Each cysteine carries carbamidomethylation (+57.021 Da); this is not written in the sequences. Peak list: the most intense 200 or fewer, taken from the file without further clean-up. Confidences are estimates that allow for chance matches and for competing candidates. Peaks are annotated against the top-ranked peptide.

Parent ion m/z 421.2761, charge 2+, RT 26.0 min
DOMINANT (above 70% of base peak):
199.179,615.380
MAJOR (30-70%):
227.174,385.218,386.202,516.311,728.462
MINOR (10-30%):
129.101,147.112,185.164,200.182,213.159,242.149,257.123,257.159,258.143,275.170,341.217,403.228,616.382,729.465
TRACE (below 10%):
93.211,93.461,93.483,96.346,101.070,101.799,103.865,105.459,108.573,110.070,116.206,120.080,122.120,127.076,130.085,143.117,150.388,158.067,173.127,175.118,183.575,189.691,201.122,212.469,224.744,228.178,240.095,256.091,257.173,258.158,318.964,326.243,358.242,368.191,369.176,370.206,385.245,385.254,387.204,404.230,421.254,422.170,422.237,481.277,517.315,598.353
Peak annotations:
* 147.112 = y1
* 275.170 = y2
* 403.228 = y3
* 516.311 = y4
* 615.380 = y5
* 728.462 = y6
* 227.174 = b2
* 326.243 = b3
* 129.101 = y1-H2O
* 130.085 = y1-NH3
* 257.159 = y2-H2O
* 258.143 = y2-NH3
* 385.218 = y3-H2O
* 386.202 = y3-NH3
* 598.353 = y5-NH3
* 199.179 = a2
* 185.164 = int LV-CO
* 213.159 = int LV
* 242.149 = int IQ
* 257.123 = int QQ
* 341.217 = int VIQ
* 370.206 = int IQQ
* 101.070 = Q immonium
* 200.182 = a2 iso1
* 228.178 = b2 iso1
* 387.204 = y3-NH3 iso1
* 404.230 = y3 iso1
* 517.315 = y4 iso1
* 616.382 = y5 iso1
* 729.465 = y6 iso1
Putative peptide: ILVIQQK
Match confidence: 0.99
PTMs: none; Formula: C39H72N10O10; Theoretical neutral mass: 840.5433 Da; Error: -6.7 ppm; Intensity explained: 83%; Protein match: Glycosyltransferase family 9 (Fjoh_2520, A5FGW3); Precursor neutral mass: 840.538 Da; Residues the ladder does not order: none

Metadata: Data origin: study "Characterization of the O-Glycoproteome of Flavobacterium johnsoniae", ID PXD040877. Sample species: Flavobacterium johnsoniae UW101. Sample details: strain: UW101; material: soluble fraction; extract: SDS-PAGE gel bands, trypsin digest. The digestion used trypsin. Instrument used: Orbitrap Fusion Lumos.